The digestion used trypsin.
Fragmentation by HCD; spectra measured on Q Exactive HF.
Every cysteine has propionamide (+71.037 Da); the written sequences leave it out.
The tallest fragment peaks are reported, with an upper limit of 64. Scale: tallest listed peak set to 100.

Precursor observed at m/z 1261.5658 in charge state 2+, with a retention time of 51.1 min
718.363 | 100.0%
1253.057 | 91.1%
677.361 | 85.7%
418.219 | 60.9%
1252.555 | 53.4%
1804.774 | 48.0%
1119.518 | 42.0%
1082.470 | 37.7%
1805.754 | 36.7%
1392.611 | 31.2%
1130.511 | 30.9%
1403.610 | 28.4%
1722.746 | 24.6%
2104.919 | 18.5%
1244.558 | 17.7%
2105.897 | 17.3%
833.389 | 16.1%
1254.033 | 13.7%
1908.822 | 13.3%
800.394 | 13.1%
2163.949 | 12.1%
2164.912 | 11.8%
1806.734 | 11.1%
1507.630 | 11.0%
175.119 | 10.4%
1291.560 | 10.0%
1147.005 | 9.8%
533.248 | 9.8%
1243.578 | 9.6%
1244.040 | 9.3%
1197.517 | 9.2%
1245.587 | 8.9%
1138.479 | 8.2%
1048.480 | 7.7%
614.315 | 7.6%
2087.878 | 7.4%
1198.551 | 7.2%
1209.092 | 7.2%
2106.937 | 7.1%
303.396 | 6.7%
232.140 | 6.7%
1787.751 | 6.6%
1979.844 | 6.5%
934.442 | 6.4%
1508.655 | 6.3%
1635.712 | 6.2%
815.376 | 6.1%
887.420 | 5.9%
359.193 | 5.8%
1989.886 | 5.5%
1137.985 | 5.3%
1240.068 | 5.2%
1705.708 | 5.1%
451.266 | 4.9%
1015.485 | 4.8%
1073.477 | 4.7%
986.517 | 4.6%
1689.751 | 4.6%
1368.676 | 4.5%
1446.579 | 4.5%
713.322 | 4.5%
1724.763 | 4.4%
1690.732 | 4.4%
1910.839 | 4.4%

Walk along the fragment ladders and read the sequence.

Precursor m/z 1261.5658, charge 2+, neutral mass 2521.117 Da.

Take water plus a proton (19.018) as the start and read the y series from the C-terminus:
y1 175.119: +156.101 = R
y2 232.140: +57.021 = G
y3 418.219: +186.079 = W
y4 533.248: +115.029 = D
y6 718.363: +185.115 = maybe G + K; order not shown
y7 833.389: +115.026 = a gap consistent with D
y8 934.442: +101.053 = T
y9 1048.480: +114.038 = N
y10 1119.518: +71.038 = A
y12 1291.560: +172.042 = maybe D + G; order not shown
y13 1392.611: +101.051 = T
y14 1507.630: +115.019 = D
y? 1979.844: +472.214 = an unassigned stretch
y? 2163.949: +184.105 = maybe A + L/I; order not shown
Difference between MH+ and the last y ion: 358.18 = an unassigned stretch

Starting from a proton (1.007), the b series reads from the N-terminus:
b? 359.193: +358.186 = an unassigned stretch
b? 614.315: +255.122 = an unassigned stretch
b? 800.394: +186.079 = W
b? 887.420: +87.026 = S
b? 1015.485: +128.065 = Q
b? 1130.511: +115.026 = D
b? 1403.610: +273.099 = maybe C(+71.04) + V, or S + W; order not shown
b? 1689.751: +286.141 = an unassigned stretch
b? 1804.774: +115.023 = a gap consistent with D
b? 1989.886: +185.112 = maybe G + K; order not shown
b? 2104.919: +115.033 = D
MH+ minus water minus the last b ion: 399.19 = an unassigned stretch

Across the two ladders, b 614.315 to the complement of y 1979.844: 71.03 = A

What the steps support is <358.186><184.105>AWSQDT<172.042>ANT<115.023><185.112>DWGR; they leave the rest open.

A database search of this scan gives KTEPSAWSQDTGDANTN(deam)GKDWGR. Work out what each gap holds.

- KTE: calculated 358.185, observed 358.186
- PS: calculated 184.085, observed 184.105
- GD: calculated 172.048, observed 172.042
- N(deam): calculated 115.027, observed 115.023
- GK: calculated 185.116, observed 185.112
The whole peptide comes to 2521.111 Da, against 2521.117 measured.

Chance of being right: 0.99
Peak labels:
- 718.363: y6
- 1253.057: parent-NH3++
- 418.219: y3
- 1252.555: parent-H2O++
- 1804.774: b17
- 1119.518: y10
- 1082.470: y20++
- 1392.611: y13
- 1130.511: b10
- 1403.610: b13
- 1722.746: y16
- 2104.919: b20
- 833.389: y7
- 1908.822: y17
- 800.394: b7
- 2163.949: y20
- 1507.630: y14
- 175.119: y1
- 1291.560: y12
- 1147.005: y21++
- 533.248: y4
- 1197.517: y22++
- 1138.479: y21-NH3++
- 1048.480: y9
- 614.315: b6
- 2087.878: b20-NH3
- 232.140: y2
- 1787.751: b17-NH3
- 1979.844: y18
- 934.442: y8
- 1635.712: y15
- 815.376: y7-H2O
- 887.420: b8
- 359.193: b3
- 1989.886: b19
- 1137.985: y21-H2O++
- 1705.708: y16-NH3
- 1015.485: b9
- 1073.477: y20-H2O++
- 1689.751: b16